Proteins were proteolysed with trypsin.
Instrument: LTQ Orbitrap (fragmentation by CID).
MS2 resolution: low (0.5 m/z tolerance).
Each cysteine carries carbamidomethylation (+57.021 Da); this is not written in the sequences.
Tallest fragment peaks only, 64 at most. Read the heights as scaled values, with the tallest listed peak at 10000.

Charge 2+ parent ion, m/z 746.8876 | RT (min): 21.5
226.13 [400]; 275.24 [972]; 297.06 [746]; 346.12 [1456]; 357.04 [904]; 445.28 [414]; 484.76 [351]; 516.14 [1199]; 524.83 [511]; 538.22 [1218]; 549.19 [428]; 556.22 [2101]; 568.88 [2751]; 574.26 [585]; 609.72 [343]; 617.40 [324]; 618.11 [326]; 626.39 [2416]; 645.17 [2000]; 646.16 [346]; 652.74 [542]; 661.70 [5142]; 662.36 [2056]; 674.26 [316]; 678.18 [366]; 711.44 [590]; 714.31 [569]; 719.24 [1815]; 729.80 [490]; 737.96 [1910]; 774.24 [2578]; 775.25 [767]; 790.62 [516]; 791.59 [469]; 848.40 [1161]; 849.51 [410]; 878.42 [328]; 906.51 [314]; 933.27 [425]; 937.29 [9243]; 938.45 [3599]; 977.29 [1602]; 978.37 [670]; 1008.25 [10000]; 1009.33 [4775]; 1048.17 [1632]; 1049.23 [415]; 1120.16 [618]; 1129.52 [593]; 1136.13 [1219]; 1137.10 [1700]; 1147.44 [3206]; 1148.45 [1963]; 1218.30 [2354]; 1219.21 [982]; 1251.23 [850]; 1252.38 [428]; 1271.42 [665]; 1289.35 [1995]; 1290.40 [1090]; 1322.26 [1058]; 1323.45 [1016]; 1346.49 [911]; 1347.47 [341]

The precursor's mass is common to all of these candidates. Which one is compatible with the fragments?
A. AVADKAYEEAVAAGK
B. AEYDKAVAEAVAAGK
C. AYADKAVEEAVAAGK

The answer is A, AVADKAYEEAVAAGK. Matched b and y ions per candidate: 29 for A, 19 for B and 20 for C.

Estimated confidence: high
Peak assignments:
  275.24 y3
  346.12 y4
  357.04 b4
  445.28 y5
  516.14 y6
  538.22 b6-18
  556.22 b6
  568.88 y11^2
  626.39 y12^2
  645.17 y7
  646.16 y7 isotope
  661.70 y13^2
  711.44 y14^2
  719.24 b7
  737.96 precursor-18^2
  774.24 y8
  775.25 y8 isotope
  848.40 b8
  849.51 b8 isotope
  937.29 y9
  938.45 y9 isotope
  977.29 b9
  978.37 b9 isotope
  1008.25 y10
  1009.33 y10 isotope
  1048.17 b10
  1049.23 b10 isotope
  1129.52 b11-18
  1147.44 b11
  1148.45 b11 isotope
  1218.30 b12
  1219.21 b12 isotope
  1251.23 y12
  1252.38 y12 isotope
  1271.42 b13-18
  1289.35 b13
  1290.40 b13 isotope
  1322.26 y13
  1323.45 y13 isotope
  1346.49 b14
  1347.47 b14 isotope